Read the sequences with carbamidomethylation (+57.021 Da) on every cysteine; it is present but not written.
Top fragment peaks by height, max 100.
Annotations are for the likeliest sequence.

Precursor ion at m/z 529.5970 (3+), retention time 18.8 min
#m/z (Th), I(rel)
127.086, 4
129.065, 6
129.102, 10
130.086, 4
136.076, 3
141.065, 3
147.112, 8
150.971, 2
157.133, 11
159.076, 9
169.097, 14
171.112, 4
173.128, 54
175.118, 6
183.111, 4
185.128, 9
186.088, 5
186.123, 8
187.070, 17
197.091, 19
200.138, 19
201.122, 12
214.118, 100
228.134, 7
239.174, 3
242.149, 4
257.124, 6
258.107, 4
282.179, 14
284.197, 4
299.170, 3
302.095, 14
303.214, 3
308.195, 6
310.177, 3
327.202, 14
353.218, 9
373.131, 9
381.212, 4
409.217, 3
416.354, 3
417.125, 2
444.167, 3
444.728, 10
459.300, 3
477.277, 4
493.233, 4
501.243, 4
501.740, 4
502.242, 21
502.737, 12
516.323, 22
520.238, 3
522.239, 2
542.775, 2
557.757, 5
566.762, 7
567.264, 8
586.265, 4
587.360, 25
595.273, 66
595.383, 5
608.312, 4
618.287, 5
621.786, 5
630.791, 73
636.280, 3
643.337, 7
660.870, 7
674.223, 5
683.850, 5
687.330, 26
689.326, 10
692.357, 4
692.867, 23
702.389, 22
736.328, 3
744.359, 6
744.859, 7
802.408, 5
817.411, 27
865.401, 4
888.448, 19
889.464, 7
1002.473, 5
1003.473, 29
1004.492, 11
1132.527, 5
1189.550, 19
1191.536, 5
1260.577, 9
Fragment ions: internal AG (129.065) | y1-H2O (129.102) | y1-NH3 (130.086) | y1 (147.112) | internal IA-CO (157.133) | internal GE-CO (159.076) | internal IA (185.128) | internal AGG (186.088) | a2 (186.123) | internal GE (187.070) | b2-NH3 (197.091) | internal NI-CO (200.138) | b2 (214.118) | internal NI (228.134) | internal IAG (242.149) | internal AGE (258.107) | internal NIA (299.170) | internal GED (302.095) | y2 (303.214) | b3-NH3 (310.177) | b3 (327.202) | internal AGED (373.131) | b4-NH3 (381.212) | internal DADD (417.125) | y9(2+) (444.728) | y4 (459.300) | y10-H2O(2+) (493.233) | y10(2+) (502.242) | y5 (516.323) | y11-H2O(2+) (557.757) | y11(2+) (566.762) | y11(2+) isotope (567.264) | y12-H2O(2+) (586.265) | y6 (587.360) | y12(2+) (595.273) | y13-H2O(2+) (621.786) | y13(2+) (630.791) | y14(2+) (687.330) | y7 (702.389) | y15(2+) (744.359) | y15(2+) isotope (744.859) | y8 (817.411) | y9 (888.448) | y10 (1003.473) | y11 (1132.527) | y12 (1189.550) | y13 (1260.577)
Match: VNIAGEDADDAGGVRK
Confidence: 99%
Modifications: none | Elemental formula: C64H107N21O26 | Theoretical neutral mass: 1585.7696 Da | Explained intensity: 70% | Bond coverage: 14 of 15 | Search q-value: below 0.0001 | Protein: HECT domain-containing protein (herc-1, Q9BL11) | Protein's organism: Caenorhabditis elegans | Precursor neutral mass: 1585.769 Da

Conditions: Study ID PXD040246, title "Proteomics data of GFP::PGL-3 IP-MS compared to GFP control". The sample is from Caenorhabditis elegans. Sample conditions: material: embryos; treatment: heat stress (26 °C); extract: GFP-Trap immunoprecipitation. The proteins underwent trypsin digestion. Recorded with HCD fragmentation (instrument: Orbitrap Exploris 480).